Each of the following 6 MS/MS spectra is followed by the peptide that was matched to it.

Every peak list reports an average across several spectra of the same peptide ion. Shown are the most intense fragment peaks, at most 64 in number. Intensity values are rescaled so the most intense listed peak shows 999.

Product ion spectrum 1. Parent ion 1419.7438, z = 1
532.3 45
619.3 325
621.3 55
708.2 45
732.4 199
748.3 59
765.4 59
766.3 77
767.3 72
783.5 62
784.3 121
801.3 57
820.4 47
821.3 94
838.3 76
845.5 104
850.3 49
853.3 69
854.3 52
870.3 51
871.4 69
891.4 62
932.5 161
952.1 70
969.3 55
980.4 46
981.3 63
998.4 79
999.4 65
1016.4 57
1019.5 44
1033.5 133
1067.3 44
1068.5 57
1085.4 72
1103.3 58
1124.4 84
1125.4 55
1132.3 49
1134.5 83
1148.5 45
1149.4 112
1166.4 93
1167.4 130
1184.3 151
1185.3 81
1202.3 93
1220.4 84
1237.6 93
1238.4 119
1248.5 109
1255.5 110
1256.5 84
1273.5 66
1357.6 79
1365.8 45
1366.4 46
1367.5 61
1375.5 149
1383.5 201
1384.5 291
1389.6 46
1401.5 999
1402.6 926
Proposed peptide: GNNTTSLLSQSVAK
Confidence: 0.99
Could also be: nothing close
PTMs: none | Protein: Cytochrome b-c1 complex subunit 2, mitochondrial (Uqcrc2, P32551)
Fragment annotation:
- y6, 619.3
- y7, 732.4
- y8, 845.5
- y9, 932.5
- b10-H2O, 998.4
- y10, 1033.5
- y11, 1134.5
- y12, 1248.5
- b13-H2O, 1255.5
- b13-H2O M+1, 1256.5
- parent-H2O, 1401.5

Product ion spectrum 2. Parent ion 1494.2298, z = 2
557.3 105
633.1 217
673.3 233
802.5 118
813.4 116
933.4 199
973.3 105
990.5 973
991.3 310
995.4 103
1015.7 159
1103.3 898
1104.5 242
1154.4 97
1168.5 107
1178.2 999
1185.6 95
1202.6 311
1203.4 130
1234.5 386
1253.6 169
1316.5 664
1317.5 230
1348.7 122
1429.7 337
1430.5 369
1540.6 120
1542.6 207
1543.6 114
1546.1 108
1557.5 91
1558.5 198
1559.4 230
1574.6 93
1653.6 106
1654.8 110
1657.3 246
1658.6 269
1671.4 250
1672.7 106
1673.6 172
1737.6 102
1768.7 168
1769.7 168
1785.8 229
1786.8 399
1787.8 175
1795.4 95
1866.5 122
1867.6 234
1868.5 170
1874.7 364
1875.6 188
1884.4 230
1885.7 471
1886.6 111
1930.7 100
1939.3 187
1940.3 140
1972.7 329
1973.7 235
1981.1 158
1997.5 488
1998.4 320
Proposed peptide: GMMEALPDGLSVEDILNVLGMENVANQK
Confidence: 0.99
Could also be: nothing close
PTMs: none | Protein: Secretogranin-2 (Scg2, P10362)
Fragment annotation:
- b6, 633.1
- y6, 673.3
- y7, 802.5
- y8, 933.4
- y9-NH3, 973.3
- y9, 990.5
- y10, 1103.3
- y10 M+1, 1104.5
- y22^2, 1178.2
- y11, 1202.6
- y11 M+1, 1203.4
- y23^2, 1234.5
- y12, 1316.5
- y12 M+1, 1317.5
- y13, 1429.7
- y13 M+1, 1430.5
- b15-H2O, 1540.6
- y14, 1542.6
- y14 M+1, 1543.6
- b15, 1558.5
- b15 M+1, 1559.4
- b16-H2O, 1653.6
- b17-NH3 or y16-H2O, 1768.7
- b17, 1785.8
- y16, 1786.8
- y16 M+1, 1787.8
- y17, 1885.7
- y17 M+1, 1886.6
- y18, 1972.7
- y18 M+1, 1973.7

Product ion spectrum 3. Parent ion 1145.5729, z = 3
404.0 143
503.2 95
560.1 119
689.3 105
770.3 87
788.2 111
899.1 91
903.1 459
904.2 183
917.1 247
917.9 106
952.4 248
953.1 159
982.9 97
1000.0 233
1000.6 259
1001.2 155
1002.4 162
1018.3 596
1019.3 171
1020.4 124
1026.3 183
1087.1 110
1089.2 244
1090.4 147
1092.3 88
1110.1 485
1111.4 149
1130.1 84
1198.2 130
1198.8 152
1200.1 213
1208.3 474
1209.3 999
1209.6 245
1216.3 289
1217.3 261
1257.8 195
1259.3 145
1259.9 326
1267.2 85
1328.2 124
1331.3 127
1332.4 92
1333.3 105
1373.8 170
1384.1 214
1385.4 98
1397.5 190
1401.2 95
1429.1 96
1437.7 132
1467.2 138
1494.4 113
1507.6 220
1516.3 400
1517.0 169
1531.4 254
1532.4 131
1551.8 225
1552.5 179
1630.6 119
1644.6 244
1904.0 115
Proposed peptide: AETPIEEFTPTPAFPALQYLESVDVEGVAWK
Confidence: 0.99
Could also be: nothing close
PTMs: none | Protein: SH3 and multiple ankyrin repeat domains protein 3 (Shank3, Q9JLU4)
Fragment annotation:
- y3, 404.0
- y4, 503.2
- y5, 560.1
- y6, 689.3
- y7, 788.2
- b8-H2O, 899.1
- y8, 903.1
- y8 M+1, 904.2
- b8, 917.1
- b8 M+1, 917.9
- y17^2, 952.4
- y9, 1002.4
- b9, 1018.3
- b9 M+1, 1019.3
- y18^2, 1026.3
- y10, 1089.2
- y20^2, 1110.1
- b11-H2O, 1198.2
- y22^2, 1209.3
- b11, 1216.3
- b11 M+1, 1217.3
- y23^2, 1259.9
- y12, 1331.3
- y12 M+1, 1332.4
- y24^2, 1333.3
- b25^2, 1373.8
- y25^2, 1397.5
- b26-H2O^2, 1429.1
- y13, 1494.4
- b28^2, 1516.3
- b14, 1531.4
- b14 M+1, 1532.4
- b29^2, 1551.8
- b30^2, 1644.6

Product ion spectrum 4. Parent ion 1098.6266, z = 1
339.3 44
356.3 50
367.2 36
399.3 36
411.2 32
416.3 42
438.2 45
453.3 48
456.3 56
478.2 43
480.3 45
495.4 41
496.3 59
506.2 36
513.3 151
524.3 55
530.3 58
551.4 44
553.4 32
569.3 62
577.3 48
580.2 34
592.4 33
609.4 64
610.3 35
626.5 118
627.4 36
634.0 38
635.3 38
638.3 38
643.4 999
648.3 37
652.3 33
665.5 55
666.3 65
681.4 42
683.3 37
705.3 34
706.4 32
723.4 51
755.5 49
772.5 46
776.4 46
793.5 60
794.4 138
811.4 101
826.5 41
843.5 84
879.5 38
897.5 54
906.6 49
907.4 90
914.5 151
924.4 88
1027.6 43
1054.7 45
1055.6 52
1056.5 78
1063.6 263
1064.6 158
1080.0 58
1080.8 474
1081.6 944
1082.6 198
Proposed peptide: ALAAELNQLR
Confidence: 0.99
Could also be: nothing close
PTMs: none | Protein: Glial fibrillary acidic protein (Gfap, P47819)
Fragment annotation:
- y4-NH3, 513.3
- y5, 643.4
- b8-NH3, 794.4
- b8, 811.4
- y7, 843.5
- y8, 914.5
- b9, 924.4
- parent-H2O, 1080.8
- parent-NH3, 1081.6

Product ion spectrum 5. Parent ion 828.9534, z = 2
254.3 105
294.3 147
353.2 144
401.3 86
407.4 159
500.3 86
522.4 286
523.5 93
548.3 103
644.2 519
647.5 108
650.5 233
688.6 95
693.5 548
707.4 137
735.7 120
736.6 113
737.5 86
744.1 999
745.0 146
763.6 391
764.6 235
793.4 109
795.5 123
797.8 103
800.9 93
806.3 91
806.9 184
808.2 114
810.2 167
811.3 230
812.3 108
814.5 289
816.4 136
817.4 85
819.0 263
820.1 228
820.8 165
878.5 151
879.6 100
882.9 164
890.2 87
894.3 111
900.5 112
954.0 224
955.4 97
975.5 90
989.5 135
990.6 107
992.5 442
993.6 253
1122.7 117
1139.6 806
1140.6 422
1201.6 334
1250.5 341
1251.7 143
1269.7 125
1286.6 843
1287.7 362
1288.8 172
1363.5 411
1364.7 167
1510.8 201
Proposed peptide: AVTVFFNDIKDIFK
Confidence: 0.99
Could also be: nothing close
PTMs: none | Protein: Monocarboxylate transporter 2 (Slc16a7, Q63344)
Fragment annotation:
- b3-H2O, 254.3
- y2, 294.3
- b4-H2O, 353.2
- y3, 407.4
- b5-H2O, 500.3
- y4, 522.4
- y4 M+1, 523.5
- y10^2, 644.2
- b6-H2O, 647.5
- y5, 650.5
- y11^2, 693.5
- y12^2, 744.1
- y6, 763.6
- y6 M+1, 764.6
- y13^2, 793.4
- y7, 878.5
- y7 M+1, 879.6
- b8, 894.3
- y8-NH3, 975.5
- b9-H2O, 989.5
- b9-H2O M+1, 990.6
- y8, 992.5
- y8 M+1, 993.6
- y9, 1139.6
- y9 M+1, 1140.6
- b11, 1250.5
- b11 M+1, 1251.7
- y10-NH3, 1269.7
- y10, 1286.6
- y10 M+1, 1287.7
- b12, 1363.5
- b12 M+1, 1364.7
- b13, 1510.8

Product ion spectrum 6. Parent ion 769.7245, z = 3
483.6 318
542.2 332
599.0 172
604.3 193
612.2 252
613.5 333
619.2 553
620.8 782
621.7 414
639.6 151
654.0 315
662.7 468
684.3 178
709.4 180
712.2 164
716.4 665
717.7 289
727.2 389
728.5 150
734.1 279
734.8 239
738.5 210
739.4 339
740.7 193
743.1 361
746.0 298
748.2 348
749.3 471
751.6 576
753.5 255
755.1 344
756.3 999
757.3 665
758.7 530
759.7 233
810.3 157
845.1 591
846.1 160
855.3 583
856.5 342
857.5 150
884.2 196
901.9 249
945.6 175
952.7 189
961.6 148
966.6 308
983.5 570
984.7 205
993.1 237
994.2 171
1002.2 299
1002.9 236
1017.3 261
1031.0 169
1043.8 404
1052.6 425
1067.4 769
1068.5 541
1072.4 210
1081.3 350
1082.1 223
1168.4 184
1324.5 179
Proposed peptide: AWQRPQGQDTGVQVHNSLTGK
Confidence: 0.99
Could also be: nothing close
PTMs: none
Fragment annotation:
- b4 or y10^2, 542.2
- b11-H2O^2, 604.3
- b11^2, 613.5
- y6, 619.2
- y12^2, 620.8
- b12^2, 662.7
- y19^3, 684.3
- b13^2, 727.2
- y7, 756.3
- b15^2, 845.1
- y8, 855.3
- b16^2, 901.9
- b17^2, 945.6
- y18^2, 961.6
- y9, 983.5
- b18-H2O^2, 993.1
- b18^2, 1002.2
- b19^2, 1052.6
- b9, 1067.4
- b9 M+1, 1068.5
- b20^2, 1081.3
- b10, 1168.4
- b12, 1324.5

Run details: The sample under study is from Rattus norvegicus. Fragmentation was done with CID. Expect fragment mass errors of up to 0.5 m/z.